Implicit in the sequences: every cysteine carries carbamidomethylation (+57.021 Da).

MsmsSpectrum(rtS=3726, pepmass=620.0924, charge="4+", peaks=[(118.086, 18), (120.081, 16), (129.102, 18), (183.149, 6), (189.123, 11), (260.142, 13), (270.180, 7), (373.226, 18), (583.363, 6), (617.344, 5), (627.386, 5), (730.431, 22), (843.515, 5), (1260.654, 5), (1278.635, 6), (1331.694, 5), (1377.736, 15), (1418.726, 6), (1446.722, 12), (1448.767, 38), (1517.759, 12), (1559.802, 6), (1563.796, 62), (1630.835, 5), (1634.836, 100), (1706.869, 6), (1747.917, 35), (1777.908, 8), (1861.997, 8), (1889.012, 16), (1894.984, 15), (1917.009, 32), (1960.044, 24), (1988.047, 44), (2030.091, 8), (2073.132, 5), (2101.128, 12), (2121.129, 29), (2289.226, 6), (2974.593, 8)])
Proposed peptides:
1. MKLPIFIADAFTARAFRGNPAAV (confidence 99%)
Modified residues: none; Chemical formula: C115H181N31O28S; Error: -0.3 ppm; Share of listed intensity explained: 61%; Backbone bonds with an ion: 11 of 22; From protein: Phenazine biosynthesis-like domain-containing protein (PBLD, P30039); Protein positions: 1-23; Observed mass: 2476.340 Da; Order not shown by the fragments: M1-K2, P4-I5, F11-N19, P20-A21
Explained peaks:
y1: 118.086
immonium F: 120.081
y2: 189.123
b2: 260.142
b3: 373.226
b5: 583.363
b6: 730.431
b7: 843.515
b12-NH3: 1331.694
y13: 1377.736
y14: 1448.767
y15: 1563.796
y16: 1634.836
y17: 1747.917
y18: 1894.984
b19: 2121.129
b21: 2289.226

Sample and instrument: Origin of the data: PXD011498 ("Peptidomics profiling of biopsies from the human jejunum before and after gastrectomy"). Sample: Homo sapiens. Sample details: material: jejunum biopsy tissue; extract: peptides, guanidine HCl homogenate, acetonitrile precipitation, HLB solid phase extraction, reduced and alkylated. Digestion enzyme: none used. Acquired on Q Exactive.